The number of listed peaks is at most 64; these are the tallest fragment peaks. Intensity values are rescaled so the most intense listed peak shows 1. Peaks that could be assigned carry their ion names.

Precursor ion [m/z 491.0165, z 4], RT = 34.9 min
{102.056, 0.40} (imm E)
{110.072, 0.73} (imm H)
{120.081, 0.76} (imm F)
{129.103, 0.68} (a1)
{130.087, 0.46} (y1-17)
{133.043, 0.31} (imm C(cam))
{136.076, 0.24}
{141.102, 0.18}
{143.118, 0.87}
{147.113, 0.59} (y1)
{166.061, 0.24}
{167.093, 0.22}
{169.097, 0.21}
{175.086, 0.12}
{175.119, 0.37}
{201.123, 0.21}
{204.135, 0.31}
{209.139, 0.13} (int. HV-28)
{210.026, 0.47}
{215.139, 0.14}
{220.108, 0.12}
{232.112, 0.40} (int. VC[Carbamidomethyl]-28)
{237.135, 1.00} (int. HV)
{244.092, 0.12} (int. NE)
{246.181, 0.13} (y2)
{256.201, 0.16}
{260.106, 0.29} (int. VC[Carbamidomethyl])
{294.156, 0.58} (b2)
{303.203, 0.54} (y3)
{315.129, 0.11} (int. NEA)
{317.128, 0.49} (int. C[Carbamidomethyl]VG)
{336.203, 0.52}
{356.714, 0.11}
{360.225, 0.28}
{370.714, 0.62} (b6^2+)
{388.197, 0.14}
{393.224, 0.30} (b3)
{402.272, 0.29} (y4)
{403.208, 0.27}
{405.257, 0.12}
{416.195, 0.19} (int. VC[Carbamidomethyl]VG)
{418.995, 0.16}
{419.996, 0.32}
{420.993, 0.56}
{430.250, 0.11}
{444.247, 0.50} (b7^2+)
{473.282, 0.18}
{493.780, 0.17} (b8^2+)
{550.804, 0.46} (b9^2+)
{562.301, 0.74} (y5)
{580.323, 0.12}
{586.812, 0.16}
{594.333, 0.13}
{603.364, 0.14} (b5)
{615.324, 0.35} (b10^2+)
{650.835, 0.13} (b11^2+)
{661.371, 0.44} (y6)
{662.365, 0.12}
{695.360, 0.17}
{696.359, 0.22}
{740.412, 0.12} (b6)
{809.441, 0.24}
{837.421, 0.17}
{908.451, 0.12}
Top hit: [Carbamidomethyl]-VHVPLHFVNEAVC[Carbamidomethyl]VGVK
Confidence: very low
Also possible: VHVPLH[Carbamidomethyl]FVNEAVC[Carbamidomethyl]VGVK - very low; VH[Carbamidomethyl]VPLHFVNEAVC[Carbamidomethyl]VGVK - very low
The fragments leave the site open.
Precursor neutral mass: 1960.037 Da

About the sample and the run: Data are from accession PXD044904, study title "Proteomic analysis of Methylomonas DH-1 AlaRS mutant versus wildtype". The sample was taken from Methylomonas sp. Sample details: strain: DH-1; material: cells; medium: nitrate mineral salts medium with 20% methane. The proteins were cleaved with trypsin. Recorded with HCD fragmentation (instrument: Q Exactive Plus).